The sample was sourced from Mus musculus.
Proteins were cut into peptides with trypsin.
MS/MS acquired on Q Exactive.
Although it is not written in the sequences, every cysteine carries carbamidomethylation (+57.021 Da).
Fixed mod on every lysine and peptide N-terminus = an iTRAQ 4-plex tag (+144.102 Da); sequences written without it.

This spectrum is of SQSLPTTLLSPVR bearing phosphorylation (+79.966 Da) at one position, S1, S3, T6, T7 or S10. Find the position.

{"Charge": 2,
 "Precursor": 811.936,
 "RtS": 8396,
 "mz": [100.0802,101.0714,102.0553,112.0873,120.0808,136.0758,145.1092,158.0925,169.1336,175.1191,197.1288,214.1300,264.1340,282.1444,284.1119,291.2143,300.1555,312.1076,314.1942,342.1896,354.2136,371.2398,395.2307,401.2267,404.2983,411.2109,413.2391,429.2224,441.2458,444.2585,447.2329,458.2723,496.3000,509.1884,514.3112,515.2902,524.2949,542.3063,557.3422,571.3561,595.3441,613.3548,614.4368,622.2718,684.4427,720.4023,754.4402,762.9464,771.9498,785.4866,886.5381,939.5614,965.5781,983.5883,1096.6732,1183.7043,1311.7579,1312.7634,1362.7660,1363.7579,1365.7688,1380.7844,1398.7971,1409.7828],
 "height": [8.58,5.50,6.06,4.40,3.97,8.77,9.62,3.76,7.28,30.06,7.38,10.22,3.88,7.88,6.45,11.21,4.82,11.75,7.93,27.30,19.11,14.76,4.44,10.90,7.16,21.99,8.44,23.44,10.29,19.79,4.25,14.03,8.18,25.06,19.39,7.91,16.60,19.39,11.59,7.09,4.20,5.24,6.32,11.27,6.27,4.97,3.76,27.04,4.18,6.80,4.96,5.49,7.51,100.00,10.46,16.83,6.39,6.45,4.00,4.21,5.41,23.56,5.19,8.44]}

Checked against b1 at 312.1076, y11 at 1183.7043 and y12 at 1311.7579: S1 fits, no fit for S3. The evidence from b1 at 312.1076, y9 at 983.5883 and y11 at 1183.7043 fits S1 and not T6. Looking at b1 at 312.1076, y9 at 983.5883 and y11 at 1183.7043, the match is with S1, not with T7. The site is S1, and the peptide is written S(+79.97)QSLPTTLLSPVR.

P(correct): 99%
Explained peaks: y9 at 983.5883 | y1 at 175.1191 | b2-H3PO4 at 342.1896 | prec-H3PO4++ at 762.9464 | b3-H2O at 509.1884 | b3-H3PO4 at 429.2224 | b4-H3PO4 at 542.3063 | y3-NH3 at 354.2136 | y11 at 1183.7043 | y3 at 371.2398 | y4 at 458.2723 | b1 at 312.1076 | b4-H2O at 622.2718 | y10 at 1096.6732 | y4-NH3 at 441.2458 | cleaved tag at 145.1092 | internal LPTT at 413.2391 | internal PTT-H2O at 282.1444 | y9-H2O at 965.5781 | internal PV at 197.1288 | internal PV-CO at 169.1336 | y5 at 571.3561 | y7 at 785.4866 | a1 at 284.1119 | y12 iso1 at 1312.7634 | y12 at 1311.7579 | y6 at 684.4427 | immonium Q at 101.0714 | internal PTTLLS at 613.3548 | y8 at 886.5381 | internal PTT at 300.1555 | immonium R-NH3 at 112.0873 | y1-NH3 at 158.0925